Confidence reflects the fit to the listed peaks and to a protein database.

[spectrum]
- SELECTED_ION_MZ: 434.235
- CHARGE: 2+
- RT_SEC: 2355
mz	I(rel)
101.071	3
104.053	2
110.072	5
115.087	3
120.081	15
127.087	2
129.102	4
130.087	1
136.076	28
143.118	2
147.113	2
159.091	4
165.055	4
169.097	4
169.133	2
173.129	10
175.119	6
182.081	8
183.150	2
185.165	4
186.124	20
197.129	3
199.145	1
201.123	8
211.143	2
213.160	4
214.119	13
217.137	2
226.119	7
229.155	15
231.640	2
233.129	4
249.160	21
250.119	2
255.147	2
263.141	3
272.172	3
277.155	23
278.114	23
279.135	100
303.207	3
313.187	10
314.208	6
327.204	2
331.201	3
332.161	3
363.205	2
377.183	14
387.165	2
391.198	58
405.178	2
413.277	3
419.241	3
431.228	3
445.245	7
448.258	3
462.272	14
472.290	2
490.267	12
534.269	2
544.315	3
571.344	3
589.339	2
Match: LYNVVPY (highly likely)
Calculated monoisotopic mass: 866.4538 Da
Cleavage: one end was not made by the enzyme
Residues whose order the peaks leave open: L1-Y2
Annotation: 136.076 = Imm-Y; 169.133 = internal VP-28; 182.081 = y1; 186.124 = internal NV-28; 197.129 = internal VP; 199.145 = internal VV; 214.119 = internal NV; 249.160 = a2; 250.119 = internal YN-28; 277.155 = b2; 278.114 = internal YN; 279.135 = y2; 313.187 = internal NVV; 363.205 = a3; 377.183 = internal YNV; 391.198 = b3; 462.272 = a4; 490.267 = b4; 589.339 = b5

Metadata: The proteins had been digested by trypsin. The data come from Q Exactive.